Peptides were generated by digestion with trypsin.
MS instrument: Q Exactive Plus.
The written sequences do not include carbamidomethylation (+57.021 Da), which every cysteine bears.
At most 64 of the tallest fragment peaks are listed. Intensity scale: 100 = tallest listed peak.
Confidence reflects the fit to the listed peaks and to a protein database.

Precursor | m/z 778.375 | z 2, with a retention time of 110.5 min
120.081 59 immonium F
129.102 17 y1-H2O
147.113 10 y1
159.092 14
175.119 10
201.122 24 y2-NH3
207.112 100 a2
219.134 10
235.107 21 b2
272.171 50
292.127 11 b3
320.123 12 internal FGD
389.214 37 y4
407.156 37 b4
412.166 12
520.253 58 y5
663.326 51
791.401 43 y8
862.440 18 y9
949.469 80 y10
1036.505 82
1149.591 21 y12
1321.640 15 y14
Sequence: SFGDLSSASAIMGNAK (confidence 0.99)
Formula: C65H106N18O24S
Calculated monoisotopic mass: 1554.7348 Da
Matched intensity: 71%
Neutral mass: 1554.735 Da
Order not shown by the fragments: S1-F2, L5-S6, S9-I11, G13-A15